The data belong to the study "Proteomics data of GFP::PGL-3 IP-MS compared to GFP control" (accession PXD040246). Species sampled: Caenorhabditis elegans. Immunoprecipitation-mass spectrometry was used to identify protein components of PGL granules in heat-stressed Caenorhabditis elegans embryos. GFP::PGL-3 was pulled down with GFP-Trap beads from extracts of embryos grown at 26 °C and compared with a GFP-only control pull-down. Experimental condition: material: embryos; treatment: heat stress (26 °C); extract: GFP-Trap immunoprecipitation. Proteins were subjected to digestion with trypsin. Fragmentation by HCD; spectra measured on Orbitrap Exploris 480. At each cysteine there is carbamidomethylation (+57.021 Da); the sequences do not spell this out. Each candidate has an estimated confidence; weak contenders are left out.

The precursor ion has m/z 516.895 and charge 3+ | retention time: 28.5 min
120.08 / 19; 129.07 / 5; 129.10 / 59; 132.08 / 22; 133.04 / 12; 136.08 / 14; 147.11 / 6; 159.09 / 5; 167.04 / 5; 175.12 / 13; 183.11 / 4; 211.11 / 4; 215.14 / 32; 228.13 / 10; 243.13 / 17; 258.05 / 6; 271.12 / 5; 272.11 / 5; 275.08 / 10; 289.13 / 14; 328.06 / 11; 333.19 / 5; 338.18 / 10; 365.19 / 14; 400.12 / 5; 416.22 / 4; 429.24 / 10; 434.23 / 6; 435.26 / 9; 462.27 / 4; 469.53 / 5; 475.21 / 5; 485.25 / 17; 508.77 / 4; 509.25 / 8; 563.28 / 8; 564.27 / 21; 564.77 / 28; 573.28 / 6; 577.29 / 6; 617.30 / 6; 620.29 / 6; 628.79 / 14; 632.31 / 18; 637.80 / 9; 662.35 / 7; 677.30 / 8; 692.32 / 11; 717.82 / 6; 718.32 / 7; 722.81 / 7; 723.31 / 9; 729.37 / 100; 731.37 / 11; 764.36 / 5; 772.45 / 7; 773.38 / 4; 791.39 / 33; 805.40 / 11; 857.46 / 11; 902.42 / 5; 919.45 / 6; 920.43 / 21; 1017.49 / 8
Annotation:
- 175.12: y1 +R
- 338.18: y2 +Y
- 485.25: y3 +F
- 243.13: y3^2+
- 632.31: y4 +F
- 729.37: y5 +P
- 365.19: y5^2+
- 857.46: y6 +K
- 429.24: y6^2+
- 1017.49: y7 +C
- 509.25: y7^2+
- 573.28: y8^2+ +Q
- 637.80: y9^2+ +E
- 717.82: y10^2+ +C
- 275.08: b2 +NC
- 564.77: y8-17^2+
- 628.79: y9-18^2+
- 258.05: b2-17
- 289.13: CK internal
- 120.08: Imm-F
- 133.04: Imm-C(cam)
- 136.08: Imm-Y
- 718.32: y10^2+ isotope
Candidates:
#1 NCEQCKPFFYR, 0.99
Modifications: only the fixed ones
Chemical formula: C68H97N19O19S2
Calculated mass: 1547.6650 Da
Explained intensity: 47%
Bonds covered: 10 of 10
Residues whose order the peaks leave open: none